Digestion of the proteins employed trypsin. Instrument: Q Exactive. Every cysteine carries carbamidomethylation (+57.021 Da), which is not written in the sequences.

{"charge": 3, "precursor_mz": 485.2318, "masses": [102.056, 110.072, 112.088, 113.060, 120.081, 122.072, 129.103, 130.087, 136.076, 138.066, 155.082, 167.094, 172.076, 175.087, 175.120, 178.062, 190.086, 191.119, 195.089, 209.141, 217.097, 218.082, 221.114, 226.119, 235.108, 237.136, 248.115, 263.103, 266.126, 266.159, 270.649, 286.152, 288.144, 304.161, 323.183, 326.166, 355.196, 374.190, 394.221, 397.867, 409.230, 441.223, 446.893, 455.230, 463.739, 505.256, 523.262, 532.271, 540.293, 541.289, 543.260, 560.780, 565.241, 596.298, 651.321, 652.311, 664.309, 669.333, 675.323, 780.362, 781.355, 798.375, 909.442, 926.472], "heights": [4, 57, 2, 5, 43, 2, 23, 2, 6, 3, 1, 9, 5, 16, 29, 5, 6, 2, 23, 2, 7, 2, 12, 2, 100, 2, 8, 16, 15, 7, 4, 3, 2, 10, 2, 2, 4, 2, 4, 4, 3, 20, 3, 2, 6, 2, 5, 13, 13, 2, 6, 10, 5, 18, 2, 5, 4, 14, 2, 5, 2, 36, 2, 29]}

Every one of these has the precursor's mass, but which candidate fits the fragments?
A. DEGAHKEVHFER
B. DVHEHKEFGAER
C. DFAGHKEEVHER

Answer C: DFAGHKEEVHER. b and y ions matched to peaks: 4 for A, 2 for B and 14 for C.

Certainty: 99%
Peak identities: 235.11 (a2), 110.07 (imm H), 120.08 (imm F), 798.38 (y6), 926.47 (y7), 175.12 (y1), 195.09 (int. GH), 441.22 (y3), 596.30 (y10++), 263.10 (b2), 266.13 (int. AGH), 669.33 (y5), 540.29 (y4), 532.27 (y8++), 221.11 (y3++), 560.78 (y9++), 304.16 (y2), 167.09 (int. GH-CO), 463.74 (y7++), 523.26 (y4-NH3), 780.36 (y6-H2O), 652.31 (y5-NH3), 270.65 (y4++), 394.22 (int. AGHK), 397.87 (y10+++), 102.06 (imm E), 286.15 (y2-H2O), 446.89 (y11+++), 781.36 (y6-NH3), 209.14 (int. VH-CO), 112.09 (imm R-NH3), 909.44 (y7-NH3), 323.18 (int. GHK), 374.19 (y9+++), 326.17 (y5-H2O++), 237.14 (int. VH), 651.32 (y5-H2O), 455.23 (y7-NH3++)